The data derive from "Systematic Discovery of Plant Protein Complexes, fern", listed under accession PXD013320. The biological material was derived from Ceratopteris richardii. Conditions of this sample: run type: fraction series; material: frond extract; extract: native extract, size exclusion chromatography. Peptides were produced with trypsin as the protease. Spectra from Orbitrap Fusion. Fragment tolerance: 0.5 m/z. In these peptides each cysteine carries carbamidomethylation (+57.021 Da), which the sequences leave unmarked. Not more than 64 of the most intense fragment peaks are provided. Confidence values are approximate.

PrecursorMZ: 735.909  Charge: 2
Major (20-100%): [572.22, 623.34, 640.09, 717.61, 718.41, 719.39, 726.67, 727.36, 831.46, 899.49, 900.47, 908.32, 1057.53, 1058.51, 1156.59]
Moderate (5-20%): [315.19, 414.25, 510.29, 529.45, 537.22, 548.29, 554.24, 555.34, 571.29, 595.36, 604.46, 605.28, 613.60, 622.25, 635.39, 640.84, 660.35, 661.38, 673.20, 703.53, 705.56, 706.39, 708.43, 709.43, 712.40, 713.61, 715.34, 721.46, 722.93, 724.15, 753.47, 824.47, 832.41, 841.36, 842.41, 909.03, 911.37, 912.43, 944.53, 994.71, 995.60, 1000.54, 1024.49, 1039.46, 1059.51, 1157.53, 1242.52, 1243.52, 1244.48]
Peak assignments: y5 = 660.35; y8 = 899.49; y9 = 1000.54; y10 = 1057.53; y11 = 1156.59; y12++ = 635.39; b3 = 315.19; b4 = 414.25; b6 = 572.22; b6-H2O = 554.24; b6-NH3 = 555.34; a8 = 712.40; y4 or y10++ = 529.45; precursor-H2O++ = 726.67; y8 isotope = 900.47; y10 isotope = 1058.51; y11 isotope = 1157.53
Best candidate: SNIVGTPAAMLLQR (prob. 99%)
Mods: none | Molecular formula: C63H111N19O19S | Calculated mass: 1469.8024 Da | Precursor neutral mass: 1469.803 Da